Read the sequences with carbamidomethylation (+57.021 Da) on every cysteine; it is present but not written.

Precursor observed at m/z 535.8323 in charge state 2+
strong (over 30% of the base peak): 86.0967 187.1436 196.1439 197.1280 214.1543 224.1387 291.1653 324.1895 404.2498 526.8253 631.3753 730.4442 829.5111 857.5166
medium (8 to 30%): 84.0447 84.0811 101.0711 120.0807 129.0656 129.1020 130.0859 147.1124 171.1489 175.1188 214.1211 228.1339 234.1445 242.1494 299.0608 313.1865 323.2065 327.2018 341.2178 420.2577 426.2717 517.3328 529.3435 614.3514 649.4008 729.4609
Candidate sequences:
1. QIVVNLLGSK (secure, 99%)
Modifications: none
Precursor mass error: +0.5 ppm
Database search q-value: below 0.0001
Interpreted peaks: 84.0447 imm(Q-NH3), 84.0811 imm(K-NH3), 86.0967 imm(L/I), 101.0711 a1, 129.1020 y1-H2O, 130.0859 y1-NH3, 147.1124 y1, 214.1543 a2, 224.1387 b2-H2O, 228.1339 int(NL), 234.1445 y2, 242.1494 b2, 291.1653 y3, 313.1865 int(VVN), 323.2065 b3-H2O, 324.1895 b3-NH3, 327.2018 int(VNL), 341.2178 b3, 404.2498 y4, 426.2717 int(IVVN), 517.3328 y5, 526.8253 p-H2O^2+, 614.3514 y6-NH3, 631.3753 y6, 649.4008 b6-H2O, 730.4442 y7, 829.5111 y8

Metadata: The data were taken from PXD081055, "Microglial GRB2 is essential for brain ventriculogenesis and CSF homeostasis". Origin (species): Mus musculus. Sample details: material: whole brain; genotype: microglia-specific Grb2 knockout (Cx3cr1-Cre Grb2 fl/fl); health: hydrocephalus. Protease for the digest: trypsin. Fragmentation: HCD; instrument: Q Exactive Plus.